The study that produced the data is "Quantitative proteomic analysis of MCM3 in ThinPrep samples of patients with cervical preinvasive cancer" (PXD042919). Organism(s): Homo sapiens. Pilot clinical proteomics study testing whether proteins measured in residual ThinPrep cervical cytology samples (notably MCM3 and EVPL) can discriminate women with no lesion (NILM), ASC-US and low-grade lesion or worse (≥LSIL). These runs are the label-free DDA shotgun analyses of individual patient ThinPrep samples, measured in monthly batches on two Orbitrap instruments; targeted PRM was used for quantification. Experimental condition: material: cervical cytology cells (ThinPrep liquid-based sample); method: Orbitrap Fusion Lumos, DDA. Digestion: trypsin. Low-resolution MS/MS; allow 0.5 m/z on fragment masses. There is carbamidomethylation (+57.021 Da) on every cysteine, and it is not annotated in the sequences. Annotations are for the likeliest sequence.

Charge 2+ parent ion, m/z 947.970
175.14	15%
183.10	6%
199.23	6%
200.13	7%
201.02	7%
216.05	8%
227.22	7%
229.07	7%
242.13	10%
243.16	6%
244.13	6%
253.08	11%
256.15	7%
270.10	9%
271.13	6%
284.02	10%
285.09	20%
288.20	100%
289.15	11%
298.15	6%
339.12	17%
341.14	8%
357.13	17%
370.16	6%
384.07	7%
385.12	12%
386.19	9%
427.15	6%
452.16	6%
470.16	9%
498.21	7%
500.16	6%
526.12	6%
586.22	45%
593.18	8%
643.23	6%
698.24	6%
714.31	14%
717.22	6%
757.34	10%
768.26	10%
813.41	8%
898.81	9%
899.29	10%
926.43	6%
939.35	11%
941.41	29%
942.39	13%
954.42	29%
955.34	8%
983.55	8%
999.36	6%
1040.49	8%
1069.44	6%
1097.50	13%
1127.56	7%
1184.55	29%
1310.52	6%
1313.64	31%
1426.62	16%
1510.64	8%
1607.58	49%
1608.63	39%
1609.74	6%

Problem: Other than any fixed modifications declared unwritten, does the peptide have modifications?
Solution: No, there is none to report.

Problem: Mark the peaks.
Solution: 175.14 -> y1 +R, 288.20 -> y2 +L, 768.26 -> y6, 954.42 -> y8 +GE, 1069.44 -> y9 +D, 1310.52 -> y11 +LQ, 1510.64 -> y13 +SL, 813.41 -> y14++ +D, 270.10 -> b2 +IR, 385.12 -> b3 +D, 698.24 -> b6 +SLL, 941.41 -> b8 +QD, 1127.56 -> b10 +GE, 1607.58 -> b14, 526.12 -> y9-H2O++, 253.08 -> b2-NH3, 242.13 -> a2, 357.13 -> a3, 942.39 -> b8 13C, 955.34 -> y8 13C, 1608.63 -> b14 13C

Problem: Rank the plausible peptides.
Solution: IRDSLLQDGEFSMDLR, almost certain, 99%

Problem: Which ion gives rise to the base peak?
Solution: Assignment for m/z 288.20: y2, i.e. the last 2 residues (LR), charge 1+.